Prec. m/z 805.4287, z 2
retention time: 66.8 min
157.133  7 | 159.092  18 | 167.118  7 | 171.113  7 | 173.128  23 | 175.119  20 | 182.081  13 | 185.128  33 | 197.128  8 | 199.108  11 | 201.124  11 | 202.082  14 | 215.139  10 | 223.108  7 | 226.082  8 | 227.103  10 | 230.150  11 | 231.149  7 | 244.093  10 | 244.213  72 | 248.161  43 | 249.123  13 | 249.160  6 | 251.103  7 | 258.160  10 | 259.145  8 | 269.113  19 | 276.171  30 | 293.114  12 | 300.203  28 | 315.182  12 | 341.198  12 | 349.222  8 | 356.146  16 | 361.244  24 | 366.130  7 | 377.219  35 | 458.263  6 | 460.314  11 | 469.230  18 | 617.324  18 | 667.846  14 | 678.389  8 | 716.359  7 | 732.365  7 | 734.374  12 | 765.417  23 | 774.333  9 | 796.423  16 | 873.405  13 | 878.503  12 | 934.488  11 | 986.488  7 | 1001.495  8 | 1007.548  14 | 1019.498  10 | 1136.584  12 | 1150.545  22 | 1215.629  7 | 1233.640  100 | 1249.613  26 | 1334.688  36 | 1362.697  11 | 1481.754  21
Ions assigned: 171.113: TP-CO internal | 173.128: IS-CO internal | 197.128: LT-H2O internal | 199.108: TP internal | 201.124: IS internal | 215.139: LT internal | 227.103: PE internal | 230.150: y2-H2O | 248.161: y2 | 249.123: FT internal | 258.160: b2-H2O | 259.145: b2-NH3 | 276.171: b2 | 349.222: a3 | 356.146: PEE internal | 361.244: y3 | 377.219: b3 | 460.314: y4 | 469.230: PEEI internal | 617.324: y11++ | 667.846: y12++ | 678.389: y6 | 765.417: y7 | 796.423: prec-H2O++ | 878.503: y8 | 1001.495: b9-H2O | 1007.548: y9 | 1019.498: b9 | 1136.584: y10 | 1150.545: b10 | 1215.629: y11-H2O | 1233.640: y11 | 1249.613: b11 | 1334.688: y12 | 1362.697: b12 | 1481.754: y13
Call: KFTPEEISSMVLTK
Probability: 99%
Modified residues: none | Calculated mass: 1608.8433 Da | Error: -0.3 ppm | Explained intensity: 63% | Bonds covered: 12 of 13 | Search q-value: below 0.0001 | Species: Entamoeba histolytica

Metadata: Sample: Entamoeba histolytica HM-1:IMSS. Recorded for this sample: strain: HM-1:IMSS; material: trophozoites; genotype: empty vector (pEhEx-HA mock); treatment: DSP crosslinking; medium: BIS medium; extract: anti-HA co-immunoprecipitation eluate. The proteins were cleaved with trypsin. Data were collected on Orbitrap Fusion Lumos.